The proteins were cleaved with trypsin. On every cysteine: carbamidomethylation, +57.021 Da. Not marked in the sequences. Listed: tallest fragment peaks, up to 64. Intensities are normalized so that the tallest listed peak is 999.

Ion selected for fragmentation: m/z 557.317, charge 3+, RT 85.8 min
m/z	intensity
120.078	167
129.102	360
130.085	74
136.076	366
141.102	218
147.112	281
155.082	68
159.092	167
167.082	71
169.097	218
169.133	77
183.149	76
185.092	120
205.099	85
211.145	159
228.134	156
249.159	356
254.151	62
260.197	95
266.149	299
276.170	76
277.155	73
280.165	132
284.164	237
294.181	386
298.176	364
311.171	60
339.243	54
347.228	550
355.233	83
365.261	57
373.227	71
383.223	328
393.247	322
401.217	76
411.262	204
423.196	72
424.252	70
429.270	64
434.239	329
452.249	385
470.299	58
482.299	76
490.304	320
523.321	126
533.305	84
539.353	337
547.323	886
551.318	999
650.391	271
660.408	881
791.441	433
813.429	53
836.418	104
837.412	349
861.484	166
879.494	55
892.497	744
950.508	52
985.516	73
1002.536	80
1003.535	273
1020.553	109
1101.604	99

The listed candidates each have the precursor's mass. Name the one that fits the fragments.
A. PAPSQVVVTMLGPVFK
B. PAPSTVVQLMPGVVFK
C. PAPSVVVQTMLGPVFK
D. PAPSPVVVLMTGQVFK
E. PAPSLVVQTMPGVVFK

C = PAPSVVVQTMLGPVFK. Matches (b and y ions) = 11 for A, 5 for B, 15 for C, 5 for D and 5 for E.

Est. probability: 99%
Peak labels: 120.078 = immonium F, 129.102 = y1-H2O, 130.085 = y1-NH3, 141.102 = a2, 147.112 = y1, 155.082 = int(GP), 167.082 = int(PS-H2O), 169.097 = b2, 185.092 = int(PS), 228.134 = int(VQ), 254.151 = int(GPV), 266.149 = b3, 276.170 = y2-H2O, 277.155 = y2-NH3, 294.181 = y2, 393.247 = y3, 401.217 = int(GPVF), 424.252 = a5, 434.239 = b5-H2O, 452.249 = b5, 482.299 = int(PSVVV), 490.304 = y4, 523.321 = a6, 533.305 = b6-H2O, 547.323 = y5, 551.318 = b6, 650.391 = b7, 660.408 = y6, 791.441 = y7, 861.484 = b9-H2O, 879.494 = b9, 892.497 = y8, 1002.536 = y9-H2O, 1003.535 = y9-NH3, 1020.553 = y9, 1101.604 = y10-H2O